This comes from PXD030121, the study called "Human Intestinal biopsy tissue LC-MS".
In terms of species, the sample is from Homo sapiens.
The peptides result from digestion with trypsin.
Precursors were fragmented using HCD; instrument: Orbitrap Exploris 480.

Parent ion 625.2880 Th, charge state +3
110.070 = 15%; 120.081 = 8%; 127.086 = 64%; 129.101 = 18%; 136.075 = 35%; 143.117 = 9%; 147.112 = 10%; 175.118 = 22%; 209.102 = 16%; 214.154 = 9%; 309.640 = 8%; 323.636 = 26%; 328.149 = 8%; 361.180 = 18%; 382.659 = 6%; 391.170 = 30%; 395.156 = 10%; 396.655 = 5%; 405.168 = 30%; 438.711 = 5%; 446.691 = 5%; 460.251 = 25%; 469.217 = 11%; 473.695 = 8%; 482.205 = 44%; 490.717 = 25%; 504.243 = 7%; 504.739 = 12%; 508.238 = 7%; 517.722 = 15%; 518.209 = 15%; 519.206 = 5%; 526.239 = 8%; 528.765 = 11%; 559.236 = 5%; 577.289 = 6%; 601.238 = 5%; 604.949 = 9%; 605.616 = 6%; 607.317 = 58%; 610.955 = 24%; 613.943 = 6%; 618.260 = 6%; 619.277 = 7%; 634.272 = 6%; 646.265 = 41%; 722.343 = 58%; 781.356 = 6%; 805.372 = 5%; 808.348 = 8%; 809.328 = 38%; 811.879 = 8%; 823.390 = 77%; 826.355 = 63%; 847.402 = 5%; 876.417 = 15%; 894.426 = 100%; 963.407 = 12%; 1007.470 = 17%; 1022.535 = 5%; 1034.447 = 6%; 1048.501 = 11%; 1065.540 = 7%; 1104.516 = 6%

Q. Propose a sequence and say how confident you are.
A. {"HAHGDQYK(carb)ATDFVADR": 0.90}

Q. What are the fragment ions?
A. 110.070 imm H, 120.081 imm F, 136.075 imm Y, 175.118 y1, 209.102 b2, 323.636 b6^2+, 328.149 b3-H2O, 361.180 y3, 396.655 b7-NH3^2+, 405.168 b7^2+, 438.711 y8-H2O^2+, 460.251 y4, 482.205 b8-NH3^2+, 490.717 b8^2+, 517.722 b9-NH3^2+, 518.209 b5, 526.239 b9^2+, 607.317 y5, 634.272 b11^2+, 646.265 b6, 722.343 y6, 805.372 y7-H2O, 809.328 b7, 823.390 y7, 876.417 y8-H2O, 894.426 y8, 963.407 b8-NH3, 1034.447 b9-NH3, 1048.501 y9-NH3